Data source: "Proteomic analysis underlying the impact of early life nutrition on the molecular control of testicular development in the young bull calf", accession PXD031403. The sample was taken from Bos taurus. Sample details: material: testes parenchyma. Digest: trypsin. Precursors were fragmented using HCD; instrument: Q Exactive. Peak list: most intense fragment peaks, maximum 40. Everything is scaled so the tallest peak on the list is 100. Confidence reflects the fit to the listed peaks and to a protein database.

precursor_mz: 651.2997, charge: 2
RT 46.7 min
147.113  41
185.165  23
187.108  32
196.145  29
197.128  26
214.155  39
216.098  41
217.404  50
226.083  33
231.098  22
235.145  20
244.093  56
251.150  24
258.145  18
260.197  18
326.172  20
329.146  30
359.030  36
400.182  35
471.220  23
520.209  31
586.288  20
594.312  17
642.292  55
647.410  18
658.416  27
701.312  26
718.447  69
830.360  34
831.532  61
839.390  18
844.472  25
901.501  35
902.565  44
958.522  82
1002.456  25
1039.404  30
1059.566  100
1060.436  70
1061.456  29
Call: QITEEDFYEK (firm)
Modified residues: none
Calculated monoisotopic mass: 1300.5823 Da
Error: +1.9 ppm
Matched intensity: 22%
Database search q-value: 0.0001
Source protein: DNA replication licensing factor MCM7 (MCM7, Q3ZBH9)
Location: 326-335
Species: Bos taurus
Precursor neutral mass: 1300.585 Da
Order taken from the database: Q1-I2, T3-E4, F7-E9
Explained peaks:
147.113  41 [y1]
185.165  23 [?]
187.108  32 [?]
196.145  29 [?]
197.128  26 [?]
214.155  39 [a2]
216.098  41 [?]
217.404  50 [?]
226.083  33 [?]
231.098  22 [?]
235.145  20 [?]
244.093  56 [?]
251.150  24 [?]
258.145  18 [y2-H2O]
260.197  18 [?]
326.172  20 [b3-NH3]
329.146  30 [?]
359.030  36 [?]
400.182  35 [?]
471.220  23 [?]
520.209  31 [?]
586.288  20 [y4]
594.312  17 [?]
642.292  55 [p-H2O^2+]
647.410  18 [?]
658.416  27 [?]
701.312  26 [y5]
718.447  69 [?]
830.360  34 [y6]
831.532  61 [?]
839.390  18 [?]
844.472  25 [?]
901.501  35 [?]
902.565  44 [?]
958.522  82 [?]
1002.456  25 [?]
1039.404  30 [?]
1059.566  100 [?]
1060.436  70 [y8]
1061.456  29 [?]